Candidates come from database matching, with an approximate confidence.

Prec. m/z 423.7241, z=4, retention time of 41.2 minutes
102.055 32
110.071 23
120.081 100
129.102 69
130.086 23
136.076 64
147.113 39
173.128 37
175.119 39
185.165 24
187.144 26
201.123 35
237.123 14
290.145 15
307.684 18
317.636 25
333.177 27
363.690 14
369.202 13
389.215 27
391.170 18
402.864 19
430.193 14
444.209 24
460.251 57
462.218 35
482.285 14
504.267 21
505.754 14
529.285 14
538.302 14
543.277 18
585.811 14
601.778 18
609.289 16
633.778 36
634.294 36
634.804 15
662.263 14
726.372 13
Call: KGEDIVNKNYAAVDR [0.90]
Molecular formula: C72H118N22O25
Theoretical neutral mass: 1690.8638 Da
Mass error: +2.0 ppm
Bond coverage: 6 of 14
Stretches of unproven order: K1-D4, V6-A11
Identified fragments:
175.12  y1
290.15  y2
389.22  y3
460.25  y4
430.19  b4
543.28  b5
102.06  imm. E
136.08  imm. Y
Apparently also in the isolation window: TEHM(ox)FFEGEK, charge 3, m/z 424.18; its peaks: y1 147.11, y3 333.18, y4 462.22, y5 609.29, b5 662.26

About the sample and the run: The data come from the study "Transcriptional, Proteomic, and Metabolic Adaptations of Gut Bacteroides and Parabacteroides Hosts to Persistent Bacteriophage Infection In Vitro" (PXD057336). Digestion: trypsin. Fragmentation by HCD; spectra measured on Orbitrap Exploris 480.